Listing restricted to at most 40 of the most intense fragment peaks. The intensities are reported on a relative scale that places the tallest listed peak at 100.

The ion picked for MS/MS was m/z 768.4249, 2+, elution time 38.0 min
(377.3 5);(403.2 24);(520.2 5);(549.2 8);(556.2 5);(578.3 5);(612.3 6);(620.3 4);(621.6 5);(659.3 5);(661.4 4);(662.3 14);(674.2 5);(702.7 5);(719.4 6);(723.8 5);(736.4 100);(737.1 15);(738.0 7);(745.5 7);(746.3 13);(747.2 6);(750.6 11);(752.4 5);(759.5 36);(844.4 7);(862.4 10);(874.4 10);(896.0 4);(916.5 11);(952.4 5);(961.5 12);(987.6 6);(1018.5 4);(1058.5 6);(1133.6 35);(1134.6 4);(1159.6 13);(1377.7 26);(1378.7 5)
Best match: [+229.1629]-FTALTVVGDGNGR, 99%
Precursor mass error: +3.0 ppm
Protein match: Small ribosomal subunit protein uS5 (rpsE, P0A7W3)
Location: 33-45
Observed mass: 1534.835 Da
Cleavage: one end was not made by the enzyme
Order not fixed by the main ion series: T5-V6, G10-R13
Marked peaks:
(377.3 5) [b1];(403.2 24) [y4];(520.2 5) [?];(549.2 8) [b3];(556.2 5) [?];(578.3 5) [?];(612.3 6) [?];(620.3 4) [?];(621.6 5) [?];(659.3 5) [?];(661.4 4) [?];(662.3 14) [b4];(674.2 5) [y7];(702.7 5) [?];(719.4 6) [?];(723.8 5) [?];(736.4 100) [?];(737.1 15) [?];(738.0 7) [?];(745.5 7) [b5-18];(746.3 13) [?];(747.2 6) [?];(750.6 11) [?];(752.4 5) [?];(759.5 36) [parent-18^2];(844.4 7) [b6-18];(862.4 10) [b6];(874.4 10) [y9];(896.0 4) [?];(916.5 11) [?];(952.4 5) [?];(961.5 12) [b7];(987.6 6) [y10];(1018.5 4) [b8];(1058.5 6) [y11];(1133.6 35) [b9];(1134.6 4) [b9 M+1];(1159.6 13) [y12];(1377.7 26) [?];(1378.7 5) [?]

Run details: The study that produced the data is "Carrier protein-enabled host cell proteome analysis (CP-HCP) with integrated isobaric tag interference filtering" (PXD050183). In terms of species, the sample is from Escherichia coli. Sample details: strain: DH5-alpha; material: cell lysate digest; medium: LB broth. Peptides were generated by digestion with trypsin. Precursors were fragmented using CID; instrument: Orbitrap Fusion. The fragment scans are low resolution (about ±0.5 m/z).